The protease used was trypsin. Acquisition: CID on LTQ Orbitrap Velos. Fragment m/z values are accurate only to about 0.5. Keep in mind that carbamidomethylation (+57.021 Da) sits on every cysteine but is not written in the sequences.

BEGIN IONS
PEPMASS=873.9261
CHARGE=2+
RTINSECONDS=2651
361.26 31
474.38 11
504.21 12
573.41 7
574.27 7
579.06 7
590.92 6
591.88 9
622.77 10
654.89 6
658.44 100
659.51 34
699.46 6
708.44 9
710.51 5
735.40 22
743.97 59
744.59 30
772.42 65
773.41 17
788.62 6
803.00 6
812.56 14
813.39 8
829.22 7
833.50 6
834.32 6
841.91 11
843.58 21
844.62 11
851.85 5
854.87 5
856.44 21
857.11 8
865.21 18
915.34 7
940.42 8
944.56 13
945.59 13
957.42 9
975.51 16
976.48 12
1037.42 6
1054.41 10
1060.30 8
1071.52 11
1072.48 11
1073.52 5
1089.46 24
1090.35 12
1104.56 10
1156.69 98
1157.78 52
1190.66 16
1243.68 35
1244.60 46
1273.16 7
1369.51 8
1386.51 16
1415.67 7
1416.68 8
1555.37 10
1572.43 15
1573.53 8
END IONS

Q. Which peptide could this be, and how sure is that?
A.
#1 FLAGDSPDTANPSLWR (confidence 0.99)

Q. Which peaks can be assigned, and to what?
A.
y2: 361.26
y3: 474.38
y5: 658.44
y6: 772.42
y7: 843.58
y8: 944.56
y10: 1156.69
y10++: 579.06
y11: 1243.68
y13: 1415.67
y13++: 708.44
y14++: 743.97
b5: 504.21
b10: 975.51
b11: 1089.46
b14: 1386.51
y13-H2O++: 699.46
b6-H2O: 573.41
b6-NH3: 574.27
b10-H2O: 957.42
b11-H2O: 1071.52
parent-H2O++: 865.21
y5 isotope: 659.51
y6 isotope: 773.41
y7 isotope: 844.62
b10 isotope: 976.48
b11 isotope: 1090.35
y10 isotope: 1157.78

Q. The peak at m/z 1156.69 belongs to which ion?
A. m/z 1156.69, ion y10, the last 10 residues (PDTANPSLWR), charge 1+.

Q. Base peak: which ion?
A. The annotation at m/z 658.44 is y5, which stands for the last 5 residues (PSLWR), charge 1+.